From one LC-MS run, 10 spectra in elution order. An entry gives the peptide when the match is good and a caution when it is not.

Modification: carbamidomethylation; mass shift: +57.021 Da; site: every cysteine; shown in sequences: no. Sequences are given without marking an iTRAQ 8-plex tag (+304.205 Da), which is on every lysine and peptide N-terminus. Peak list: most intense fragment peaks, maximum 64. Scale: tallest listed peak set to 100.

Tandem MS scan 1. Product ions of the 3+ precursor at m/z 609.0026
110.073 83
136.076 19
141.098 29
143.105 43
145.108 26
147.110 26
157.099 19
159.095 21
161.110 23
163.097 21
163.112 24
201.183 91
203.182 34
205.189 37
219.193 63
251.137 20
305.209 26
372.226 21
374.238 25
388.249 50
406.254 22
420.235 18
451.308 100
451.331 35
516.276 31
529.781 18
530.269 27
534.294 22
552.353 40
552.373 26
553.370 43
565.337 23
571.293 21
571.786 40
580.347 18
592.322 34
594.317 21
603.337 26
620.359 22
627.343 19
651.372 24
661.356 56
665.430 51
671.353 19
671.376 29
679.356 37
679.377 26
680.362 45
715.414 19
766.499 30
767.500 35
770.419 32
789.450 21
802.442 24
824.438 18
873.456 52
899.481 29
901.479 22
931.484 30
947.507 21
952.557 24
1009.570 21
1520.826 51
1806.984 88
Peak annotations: 552.373 y2, 766.499 y4, 952.557 y6, 1009.570 y7, 406.254 b1, 679.377 b3, 873.456 b5, 530.269 b7^2, 661.356 b3-H2O, 571.786 b8-H2O^2, 651.372 a3, 603.337 parent-NH3^3, 110.073 H immonium
Peptide matches:
1) TWSHGGQ(deam)TLTK: 90%
2) TWSHGGQTLTK picked at isotope +1: 5%

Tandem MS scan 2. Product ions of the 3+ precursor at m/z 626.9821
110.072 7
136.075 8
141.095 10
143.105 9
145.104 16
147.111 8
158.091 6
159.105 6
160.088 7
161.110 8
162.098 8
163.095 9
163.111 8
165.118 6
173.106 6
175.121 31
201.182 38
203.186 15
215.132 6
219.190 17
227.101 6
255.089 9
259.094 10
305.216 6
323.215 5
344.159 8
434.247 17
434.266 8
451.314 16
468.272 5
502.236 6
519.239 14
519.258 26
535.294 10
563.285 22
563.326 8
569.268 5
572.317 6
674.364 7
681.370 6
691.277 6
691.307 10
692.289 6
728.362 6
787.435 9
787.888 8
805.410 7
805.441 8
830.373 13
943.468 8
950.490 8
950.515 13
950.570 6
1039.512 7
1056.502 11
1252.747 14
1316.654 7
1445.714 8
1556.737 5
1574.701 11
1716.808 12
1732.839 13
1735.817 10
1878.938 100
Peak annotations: 175.121 y1, 519.258 y5, 691.307 y7, 1316.654 y12, 1445.714 y13, 434.266 b1, 805.441 b4, 158.091 y1-NH3, 344.159 y3-NH3, 502.236 y5-NH3, 830.373 y8-NH3, 943.468 y9-NH3, 305.216 cleaved tag
Peptide matches:
1) EELQ(deam)NLRGDGTGER: 65%
2) EELQNLRGDGTGER picked at isotope +1: 10%
3) EELQN(deam)LRGDGTGER: 10%

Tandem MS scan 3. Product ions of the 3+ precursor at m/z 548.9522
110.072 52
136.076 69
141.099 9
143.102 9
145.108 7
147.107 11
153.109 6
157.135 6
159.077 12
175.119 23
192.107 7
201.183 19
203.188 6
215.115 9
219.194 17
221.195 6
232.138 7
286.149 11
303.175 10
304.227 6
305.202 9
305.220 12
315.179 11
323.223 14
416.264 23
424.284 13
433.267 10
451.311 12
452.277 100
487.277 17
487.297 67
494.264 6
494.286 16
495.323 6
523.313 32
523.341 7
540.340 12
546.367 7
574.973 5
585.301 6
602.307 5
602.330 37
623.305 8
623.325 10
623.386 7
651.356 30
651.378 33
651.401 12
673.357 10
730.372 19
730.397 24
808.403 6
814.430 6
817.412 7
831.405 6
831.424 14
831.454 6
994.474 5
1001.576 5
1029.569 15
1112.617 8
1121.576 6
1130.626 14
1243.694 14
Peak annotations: 175.119 y1, 232.138 y2, 303.175 y3, 416.264 y4, 487.297 y5, 602.330 y6, 673.357 y7, 730.372 y8, 831.424 y9, 994.474 y10, 452.277 b1, 523.313 b2, 651.378 b3, 814.430 b4, 215.115 y2-NH3, 286.149 y3-NH3, 585.301 y6-NH3, 424.284 a1, 495.323 a2, 623.386 a3, 159.077 internal TG, 136.076 Y immonium
Peptide matches:
1) FAQYTGAN(deam)AIAGR: 99%

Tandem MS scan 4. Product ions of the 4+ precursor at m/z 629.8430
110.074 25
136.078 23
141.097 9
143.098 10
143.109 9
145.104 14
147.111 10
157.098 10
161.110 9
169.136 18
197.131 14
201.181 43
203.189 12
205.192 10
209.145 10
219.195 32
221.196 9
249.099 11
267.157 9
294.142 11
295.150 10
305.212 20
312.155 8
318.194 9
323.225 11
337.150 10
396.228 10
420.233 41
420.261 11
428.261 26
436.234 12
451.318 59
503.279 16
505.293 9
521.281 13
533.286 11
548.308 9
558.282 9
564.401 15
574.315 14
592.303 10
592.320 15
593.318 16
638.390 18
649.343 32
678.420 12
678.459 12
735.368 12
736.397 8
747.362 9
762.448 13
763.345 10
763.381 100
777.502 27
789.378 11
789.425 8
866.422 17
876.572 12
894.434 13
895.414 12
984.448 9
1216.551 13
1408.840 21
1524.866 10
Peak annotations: 451.318 y1, 564.401 y2, 678.459 y3, 777.502 y4, 876.572 y5, 1408.840 y10, 762.448 y11^2, 420.233 b1, 521.281 b2, 592.320 b3, 649.343 b4, 763.381 b5, 894.434 b6, 503.279 b2-H2O, 574.315 b3-H2O, 866.422 a6, 312.155 internal VDP, 110.074 H immonium, 305.212 cleaved tag
Peptide matches:
1) DTAGNMVDPVAQHVVNLK: 75%

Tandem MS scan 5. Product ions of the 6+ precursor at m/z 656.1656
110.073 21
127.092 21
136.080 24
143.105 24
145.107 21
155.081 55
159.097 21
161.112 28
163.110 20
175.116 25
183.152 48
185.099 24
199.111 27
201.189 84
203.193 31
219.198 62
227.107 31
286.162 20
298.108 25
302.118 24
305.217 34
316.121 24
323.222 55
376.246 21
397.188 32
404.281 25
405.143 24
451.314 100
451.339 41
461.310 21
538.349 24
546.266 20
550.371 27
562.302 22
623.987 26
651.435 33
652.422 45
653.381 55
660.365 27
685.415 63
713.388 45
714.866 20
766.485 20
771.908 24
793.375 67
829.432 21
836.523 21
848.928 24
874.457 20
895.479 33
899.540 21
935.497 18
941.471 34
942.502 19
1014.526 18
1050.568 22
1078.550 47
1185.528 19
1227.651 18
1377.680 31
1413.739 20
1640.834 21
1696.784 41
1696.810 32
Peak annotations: 451.314 y1, 685.415 y3, 771.908 y10^2, 623.987 y13^3, 404.281 b1, 461.310 b2, 713.388 b4, 1078.550 b7, 1696.810 b13, 848.928 b13^2, 1050.568 a7, 110.073 H immonium
Peptide matches:
1) VGHDIDHFTSPEGIPGVPETNFNNRPN(deam)SFK: 40%
2) VGHDIDHFTSPEGIPGVPETNFNN(deam)RPNSFK: 15%
3) VGHDIDHFTSPEGIPGVPETNFNNRPNSFK picked at isotope +1: 15%
4) VGHDIDHFTSPEGIPGVPETN(deam)FNNRPNSFK: 10%

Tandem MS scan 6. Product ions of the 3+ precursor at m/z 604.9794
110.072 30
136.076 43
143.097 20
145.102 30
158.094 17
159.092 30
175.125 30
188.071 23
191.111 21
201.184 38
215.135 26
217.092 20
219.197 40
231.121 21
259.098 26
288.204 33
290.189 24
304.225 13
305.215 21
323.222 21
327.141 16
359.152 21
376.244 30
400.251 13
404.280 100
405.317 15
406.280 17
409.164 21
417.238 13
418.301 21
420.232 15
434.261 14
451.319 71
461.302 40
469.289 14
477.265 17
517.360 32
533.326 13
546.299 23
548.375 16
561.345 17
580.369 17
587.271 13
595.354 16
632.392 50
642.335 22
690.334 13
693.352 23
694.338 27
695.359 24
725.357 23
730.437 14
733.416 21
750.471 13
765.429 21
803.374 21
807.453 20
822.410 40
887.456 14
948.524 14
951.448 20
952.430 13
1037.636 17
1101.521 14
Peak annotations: 288.204 y2, 417.238 y3, 546.299 y4, 693.352 y5, 822.410 y6, 951.448 y7, 404.280 b1, 517.360 b2, 632.392 b3, 158.094 y1-NH3, 305.215 cleaved tag
Peptide matches:
1) VIDTQEEFEEIR picked at isotope +1: 95%

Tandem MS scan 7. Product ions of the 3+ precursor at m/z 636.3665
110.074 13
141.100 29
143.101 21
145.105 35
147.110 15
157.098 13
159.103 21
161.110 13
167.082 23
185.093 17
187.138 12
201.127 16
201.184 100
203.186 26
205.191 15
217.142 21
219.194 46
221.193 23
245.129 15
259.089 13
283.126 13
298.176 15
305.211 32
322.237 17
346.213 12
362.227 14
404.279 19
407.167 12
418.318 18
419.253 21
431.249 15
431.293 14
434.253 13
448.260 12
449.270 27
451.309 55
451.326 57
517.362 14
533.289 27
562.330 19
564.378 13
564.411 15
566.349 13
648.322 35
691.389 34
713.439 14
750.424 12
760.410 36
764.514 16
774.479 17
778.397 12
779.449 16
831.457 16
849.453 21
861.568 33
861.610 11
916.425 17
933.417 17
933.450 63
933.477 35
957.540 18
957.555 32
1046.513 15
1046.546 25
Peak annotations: 451.326 y1, 564.411 y2, 764.514 y4, 861.568 y5, 431.293 y5^2, 419.253 b1, 533.289 b2, 648.322 b3, 933.450 b6, 1046.546 b7, 916.425 b6-NH3, 298.176 internal IPS, 305.211 cleaved tag
Peptide matches:
1) NNN(deam)GLDIPSLLK: 95%

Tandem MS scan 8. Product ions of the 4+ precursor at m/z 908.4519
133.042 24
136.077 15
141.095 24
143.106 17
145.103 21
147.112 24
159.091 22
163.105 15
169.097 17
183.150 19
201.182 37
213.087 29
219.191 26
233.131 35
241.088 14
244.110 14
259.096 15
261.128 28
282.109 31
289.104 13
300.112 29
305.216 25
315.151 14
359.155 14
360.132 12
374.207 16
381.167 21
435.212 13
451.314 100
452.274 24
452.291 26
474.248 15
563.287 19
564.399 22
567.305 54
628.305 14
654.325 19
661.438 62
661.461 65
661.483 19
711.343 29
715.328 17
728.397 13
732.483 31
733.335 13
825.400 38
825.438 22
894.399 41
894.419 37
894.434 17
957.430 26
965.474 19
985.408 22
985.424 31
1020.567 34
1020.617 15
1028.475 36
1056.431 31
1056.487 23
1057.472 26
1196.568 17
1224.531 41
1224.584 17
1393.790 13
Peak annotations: 451.314 y1, 564.399 y2, 661.461 y3, 732.483 y4, 1020.567 y6, 1393.790 y9, 452.274 b1, 957.430 b6, 359.155 internal QET, 360.132 internal CQA, 374.207 internal PYI, 133.042 C(cam) immonium, 136.077 Y immonium, 159.091 W immonium
Peptide matches:
1) FSSGNCPPAPDSIGWQETPYICQAPIK picked at isotope +2: 85%
2) FSSGNCPPAPDSIGWQ(deam)ETPYICQAPIK picked at isotope +1: 5%
From protein: Purple acid phosphatase (Ahy_A08g041228, A0A445C231)

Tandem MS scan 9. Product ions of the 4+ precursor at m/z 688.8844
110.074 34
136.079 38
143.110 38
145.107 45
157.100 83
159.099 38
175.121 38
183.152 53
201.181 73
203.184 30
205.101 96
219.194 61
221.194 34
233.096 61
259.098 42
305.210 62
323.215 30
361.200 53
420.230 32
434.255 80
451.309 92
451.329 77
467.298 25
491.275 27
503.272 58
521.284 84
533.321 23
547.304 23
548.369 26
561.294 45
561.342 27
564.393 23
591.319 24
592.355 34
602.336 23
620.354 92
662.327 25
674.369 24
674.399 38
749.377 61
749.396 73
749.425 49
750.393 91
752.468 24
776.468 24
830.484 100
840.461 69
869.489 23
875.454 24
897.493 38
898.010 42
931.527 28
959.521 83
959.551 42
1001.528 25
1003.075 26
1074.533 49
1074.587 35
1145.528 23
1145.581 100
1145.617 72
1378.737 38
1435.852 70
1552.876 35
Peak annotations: 451.309 y1, 564.393 y2, 752.468 y4, 1435.852 y10, 840.461 y12^2, 434.255 b1, 521.284 b2, 620.354 b3, 749.396 b4, 959.521 b6, 503.272 b2-H2O, 602.336 b3-H2O, 592.355 a3, 305.210 cleaved tag, 750.393 b4 13C
Peptide matches:
1) ESVEPLLEDYRPPGITSLK picked at isotope +1: 40%

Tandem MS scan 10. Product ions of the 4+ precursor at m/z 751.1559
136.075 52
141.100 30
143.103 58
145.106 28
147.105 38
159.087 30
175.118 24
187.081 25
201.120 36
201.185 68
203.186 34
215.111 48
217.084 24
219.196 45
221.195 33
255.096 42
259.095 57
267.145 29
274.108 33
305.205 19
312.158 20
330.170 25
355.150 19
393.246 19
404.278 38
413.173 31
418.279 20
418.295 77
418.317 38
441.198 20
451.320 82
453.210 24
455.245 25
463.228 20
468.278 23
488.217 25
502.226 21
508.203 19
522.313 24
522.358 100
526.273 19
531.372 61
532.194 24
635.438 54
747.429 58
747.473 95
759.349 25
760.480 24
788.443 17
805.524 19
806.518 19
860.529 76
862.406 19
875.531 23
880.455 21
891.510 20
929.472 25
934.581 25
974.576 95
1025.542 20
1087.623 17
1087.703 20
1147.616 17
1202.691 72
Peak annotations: 451.320 y1, 522.358 y2, 635.438 y3, 934.581 y6, 418.295 b1, 531.372 b2, 860.529 b5, 974.576 b6, 1202.691 b8
Peptide matches:
1) IITDINIDVESGEFDTEGLLAK picked at isotope +1: 90%

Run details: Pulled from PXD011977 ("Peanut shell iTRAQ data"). The biological source of the sample is Arachis hypogaea. Sample details: run type: fraction series; material: shell; extract: high-pH reversed-phase peptide fraction; itraq channels: mixed treatment conditions. The digestion used trypsin. Spectrometer: TripleTOF 5600.